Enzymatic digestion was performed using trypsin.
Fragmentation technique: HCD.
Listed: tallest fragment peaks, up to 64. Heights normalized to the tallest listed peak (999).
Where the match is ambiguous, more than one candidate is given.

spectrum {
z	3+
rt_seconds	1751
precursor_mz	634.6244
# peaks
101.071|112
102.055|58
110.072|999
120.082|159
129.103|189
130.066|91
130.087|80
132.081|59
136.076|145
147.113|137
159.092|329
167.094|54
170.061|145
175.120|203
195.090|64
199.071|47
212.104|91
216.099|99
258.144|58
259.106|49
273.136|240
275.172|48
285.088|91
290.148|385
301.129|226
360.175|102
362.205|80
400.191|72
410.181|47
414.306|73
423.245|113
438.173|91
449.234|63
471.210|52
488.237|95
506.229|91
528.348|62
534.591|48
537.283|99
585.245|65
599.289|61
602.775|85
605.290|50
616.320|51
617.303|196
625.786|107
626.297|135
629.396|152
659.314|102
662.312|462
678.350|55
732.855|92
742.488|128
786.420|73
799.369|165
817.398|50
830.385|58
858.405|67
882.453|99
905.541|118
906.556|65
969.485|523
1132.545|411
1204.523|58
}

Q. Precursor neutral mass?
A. 1900.851 Da, which is the difference m/z − 1.00728 multiplied by 3.

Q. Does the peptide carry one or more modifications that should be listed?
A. Negative.

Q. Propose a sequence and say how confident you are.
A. NEGHFLGSNFHGVTDDR
Reliability: firm, 99%

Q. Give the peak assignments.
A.
102.055 → immonium E
110.072 → immonium H
120.082 → immonium F
175.120 → y1
216.099 → a2
258.144 → internal LGS
259.106 → internal GSN
290.148 → y2
400.191 → y7++
410.181 → a4
438.173 → b4
506.229 → y4
534.591 → y14+++
585.245 → b5
602.775 → y11++
605.290 → y5
659.314 → y12++
662.312 → y6
732.855 → y13++
799.369 → y7
1204.523 → y11
Likely also present: HYSTFPQSFR (2+, m/z 635.31): b2 301.129, y4 537.283, y7 882.453, y8 969.485, y9 1132.545